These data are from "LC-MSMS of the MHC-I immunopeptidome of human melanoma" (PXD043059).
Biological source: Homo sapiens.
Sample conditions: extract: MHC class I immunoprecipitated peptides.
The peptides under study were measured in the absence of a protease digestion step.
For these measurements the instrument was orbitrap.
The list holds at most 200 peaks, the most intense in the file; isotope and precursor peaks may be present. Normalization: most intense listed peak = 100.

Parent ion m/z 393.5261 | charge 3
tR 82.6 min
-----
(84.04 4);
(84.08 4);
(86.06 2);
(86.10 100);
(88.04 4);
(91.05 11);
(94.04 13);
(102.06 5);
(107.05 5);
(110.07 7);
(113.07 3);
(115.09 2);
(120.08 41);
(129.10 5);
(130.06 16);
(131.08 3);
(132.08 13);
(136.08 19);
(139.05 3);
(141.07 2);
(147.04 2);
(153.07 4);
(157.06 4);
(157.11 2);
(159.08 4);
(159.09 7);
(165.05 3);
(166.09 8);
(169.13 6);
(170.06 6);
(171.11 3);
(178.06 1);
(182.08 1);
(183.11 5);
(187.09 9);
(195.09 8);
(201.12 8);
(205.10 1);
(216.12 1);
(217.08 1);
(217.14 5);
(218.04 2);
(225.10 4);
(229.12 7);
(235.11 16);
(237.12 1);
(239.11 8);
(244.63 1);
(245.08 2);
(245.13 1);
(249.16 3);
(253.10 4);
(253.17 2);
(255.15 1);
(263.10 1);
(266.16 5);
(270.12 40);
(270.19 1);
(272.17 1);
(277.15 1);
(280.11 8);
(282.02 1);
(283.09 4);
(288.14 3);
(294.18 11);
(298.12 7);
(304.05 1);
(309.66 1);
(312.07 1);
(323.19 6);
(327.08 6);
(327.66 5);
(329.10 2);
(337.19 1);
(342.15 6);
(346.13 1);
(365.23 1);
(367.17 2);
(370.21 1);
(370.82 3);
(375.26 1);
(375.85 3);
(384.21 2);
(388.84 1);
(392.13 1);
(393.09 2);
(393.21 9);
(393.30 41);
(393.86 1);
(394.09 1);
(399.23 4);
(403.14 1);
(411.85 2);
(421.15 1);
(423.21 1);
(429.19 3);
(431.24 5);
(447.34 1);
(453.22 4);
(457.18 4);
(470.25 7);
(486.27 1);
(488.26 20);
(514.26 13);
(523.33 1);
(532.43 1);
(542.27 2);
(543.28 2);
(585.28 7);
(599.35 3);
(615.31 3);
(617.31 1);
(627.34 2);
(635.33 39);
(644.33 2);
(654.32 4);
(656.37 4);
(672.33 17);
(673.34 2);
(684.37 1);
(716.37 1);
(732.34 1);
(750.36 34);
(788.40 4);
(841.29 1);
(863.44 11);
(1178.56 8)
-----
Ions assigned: 166.09 y(1) +F, 294.18 y(2) +K, 431.24 y(3) +H, 216.12 y(3)++, 488.26 y(4) +G, 244.63 y(4)++, 635.33 y(5) +F, 750.36 y(6) +D, 863.44 y(7) +L, 277.15 y(2)-NH3, 470.25 y(4)-H2O, 309.66 y(5)-NH3++, 732.34 y(6)-H2O, 367.17 y(6)-NH3++, 298.12 b(2)-H2O, 102.06 a(1), 288.14 a(2), 1178.56 parent, 195.09 int(GH), 201.12 int(LD-CO), 205.10 int(FG), 229.12 int(LD), 235.11 int(DF-CO), 263.10 int(DF), 266.16 int(HK), 342.15 int(FGH), 457.18 int(DFGH), 84.08 imm(K-NH3), 86.10 imm(L/I), 88.04 imm(D), 110.07 imm(H), 120.08 imm(F), 159.09 imm(W)
Best candidate: EWLDFGHKF
Reliability: very high
Chemical formula: C58H75N13O14 | Calculated mass: 1177.5556 Da | Bonds covered: 7 of 8 | Species: Homo sapiens | Measured neutral mass: 1177.556 Da | Residues whose order the peaks leave open: E1-W2